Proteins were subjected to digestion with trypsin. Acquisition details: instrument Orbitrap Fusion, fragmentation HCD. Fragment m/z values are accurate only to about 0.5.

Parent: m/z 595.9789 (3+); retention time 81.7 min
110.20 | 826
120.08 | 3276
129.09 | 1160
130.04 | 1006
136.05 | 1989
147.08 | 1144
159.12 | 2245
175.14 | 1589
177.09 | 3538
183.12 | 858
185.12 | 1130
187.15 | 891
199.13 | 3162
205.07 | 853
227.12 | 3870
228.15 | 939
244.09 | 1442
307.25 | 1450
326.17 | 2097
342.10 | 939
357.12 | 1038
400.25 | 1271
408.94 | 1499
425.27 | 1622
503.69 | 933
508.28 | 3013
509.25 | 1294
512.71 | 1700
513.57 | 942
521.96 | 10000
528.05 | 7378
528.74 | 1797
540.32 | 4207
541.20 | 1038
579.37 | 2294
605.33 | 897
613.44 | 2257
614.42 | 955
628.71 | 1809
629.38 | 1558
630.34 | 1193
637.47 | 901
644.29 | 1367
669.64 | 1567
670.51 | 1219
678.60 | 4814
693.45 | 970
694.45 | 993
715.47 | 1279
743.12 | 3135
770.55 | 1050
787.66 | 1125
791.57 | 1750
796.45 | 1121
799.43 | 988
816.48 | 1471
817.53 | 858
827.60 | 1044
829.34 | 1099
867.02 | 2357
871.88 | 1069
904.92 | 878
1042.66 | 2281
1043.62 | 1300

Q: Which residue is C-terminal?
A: The residue is lysine (K).

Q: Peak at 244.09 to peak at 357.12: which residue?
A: Observed difference: 113.03. Matching residue: leucine or isoleucine (L/I). Residue mass: 113.08.

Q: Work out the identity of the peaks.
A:
| m/z | ion |
|---|---|
| 147.08 | y1 +K |
| 244.09 | y2 +P |
| 357.12 | y3 +L |
| 644.29 | y5 +MR |
| 816.48 | y7 +TA |
| 408.94 | y7^2 |
| 1042.66 | y9 +PE |
| 521.96 | y9^2 |
| 579.37 | y10^2 +D |
| 678.60 | y12^2 +VV |
| 743.12 | y13^2 +E |
| 791.57 | y14^2 +P |
| 528.05 | y14^3 |
| 205.07 | b2 +GF |
| 629.38 | b6 |
| 637.47 | b12^2 |
| 129.09 | y1-18 |
| 227.12 | y2-17 |
| 799.43 | y7-17 |
| 187.15 | b2-18 |
| 177.09 | a2 |
| 715.47 | y6 or b13^2 |
| 120.08 | immonium F |
| 817.53 | y7 13C |
| 1043.62 | y9 13C |

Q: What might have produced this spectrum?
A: GFPEVVDPETAMRLPK, almost certain

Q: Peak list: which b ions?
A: b2, b6 and b12.